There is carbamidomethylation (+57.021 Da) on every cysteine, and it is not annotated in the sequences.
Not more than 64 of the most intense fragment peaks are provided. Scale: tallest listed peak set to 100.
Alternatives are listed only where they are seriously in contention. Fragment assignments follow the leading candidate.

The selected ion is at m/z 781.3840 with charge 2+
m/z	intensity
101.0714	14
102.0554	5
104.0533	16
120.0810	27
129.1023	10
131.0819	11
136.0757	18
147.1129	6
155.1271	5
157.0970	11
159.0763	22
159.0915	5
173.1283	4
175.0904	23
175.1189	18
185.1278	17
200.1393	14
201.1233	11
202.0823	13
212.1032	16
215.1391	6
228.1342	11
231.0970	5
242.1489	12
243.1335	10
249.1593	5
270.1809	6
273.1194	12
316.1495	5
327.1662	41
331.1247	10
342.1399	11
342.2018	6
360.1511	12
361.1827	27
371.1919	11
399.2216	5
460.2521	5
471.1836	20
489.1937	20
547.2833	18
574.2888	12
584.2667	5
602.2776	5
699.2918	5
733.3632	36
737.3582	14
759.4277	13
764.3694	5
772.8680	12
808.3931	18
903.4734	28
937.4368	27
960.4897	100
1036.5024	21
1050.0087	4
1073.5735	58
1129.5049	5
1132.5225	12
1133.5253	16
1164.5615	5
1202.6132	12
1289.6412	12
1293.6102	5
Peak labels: 175.1189 = y1 +R | 361.1827 = y3 +GQ[Deamidated] | 460.2521 = y4 +V | 547.2833 = y5 +S | 733.3632 = y6 +W | 903.4734 = y8 +GI | 960.4897 = y9 +G | 1073.5735 = y10 +L | 1202.6132 = y11 +E | 1289.6412 = y12 +S | 159.0763 = b2 +SA | 273.1194 = b3 +N | 360.1511 = b4 +S | 489.1937 = b5 +E | 602.2776 = b6 +L | 342.1399 = b4-H2O | 471.1836 = b5-H2O | 584.2667 = b6-H2O | 699.2918 = b8-NH3 | 131.0819 = a2 | 772.8680 = parent-NH3²⁺ | 129.1023 = int. VG-CO | 157.0970 = int. VG | 202.0823 = int. NS | 215.1391 = int. EL-CO | 228.1342 = int. LGG | 243.1335 = int. EL | 331.1247 = int. NSE | 102.0554 = immonium E | 159.0915 = immonium W
First choice: SANSELGGIWSVGQ[Deamidated]R
Conf.: 99%
Close rivals: none
Modifications: deamidation on Q14; Chemical formula: C66H104N20O24; Calculated monoisotopic mass: 1560.7532 Da; Error: +0.1 ppm; Matched intensity: 55%; Backbone bonds with an ion: 11 of 14; Protein's organism: Homo sapiens

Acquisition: Source species: Homo sapiens. Protein cleavage by trypsin. Fragmentation mode: HCD.